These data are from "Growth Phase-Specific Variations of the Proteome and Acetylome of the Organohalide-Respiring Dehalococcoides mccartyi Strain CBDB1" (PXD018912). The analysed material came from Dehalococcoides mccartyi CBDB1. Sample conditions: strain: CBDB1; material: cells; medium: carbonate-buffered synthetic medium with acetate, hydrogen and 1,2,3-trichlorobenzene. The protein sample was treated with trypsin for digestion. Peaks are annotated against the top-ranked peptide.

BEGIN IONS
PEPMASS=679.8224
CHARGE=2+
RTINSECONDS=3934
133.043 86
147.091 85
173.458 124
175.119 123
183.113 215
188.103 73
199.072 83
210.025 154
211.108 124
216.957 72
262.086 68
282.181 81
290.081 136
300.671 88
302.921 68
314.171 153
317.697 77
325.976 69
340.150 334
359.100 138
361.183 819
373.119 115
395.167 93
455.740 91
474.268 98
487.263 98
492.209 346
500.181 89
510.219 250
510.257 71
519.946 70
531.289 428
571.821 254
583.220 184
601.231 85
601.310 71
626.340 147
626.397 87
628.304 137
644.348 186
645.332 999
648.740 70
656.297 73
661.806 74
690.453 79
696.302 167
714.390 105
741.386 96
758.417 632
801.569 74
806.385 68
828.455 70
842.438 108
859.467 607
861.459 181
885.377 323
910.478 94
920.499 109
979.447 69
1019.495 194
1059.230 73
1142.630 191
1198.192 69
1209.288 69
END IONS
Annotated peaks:
175.119 y1 +R
361.183 y3 +GE
474.268 y4 +I
531.289 y5 +G
645.332 y6 +N
758.417 y7 +L
859.467 y8 +T
1019.495 y9 +C(+57.02)
211.108 b2 +(-17.03)-QV
340.150 b3 +E
500.181 b4 +C(+57.02)
601.231 b5 +T
885.377 b8 +LNG
628.304 y6-17
741.386 y7-17
842.438 y8-17
583.220 b5-18
696.302 b6-18
183.113 a2
262.086 C(+57.02)T internal
290.081 EC(+57.02) internal
133.043 Imm-C(cam)
Proposed peptides:
1. (-17.03)-QVEC(+57.02)TLNGIGER | firm, 99%
Modifications: cyclisation to pyroglutamate on the N-terminus and carbamidomethylation on C4
Molecular formula: C55H91N17O21S
Bond coverage: 9 of 11
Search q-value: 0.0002
Protein match: 2-isopropylmalate synthase (leuA, A0A916KMD5)
Organism: Dehalococcoides mccartyi
Observed mass: 1357.630 Da
Order taken from the database: Q1-V2, G10-E11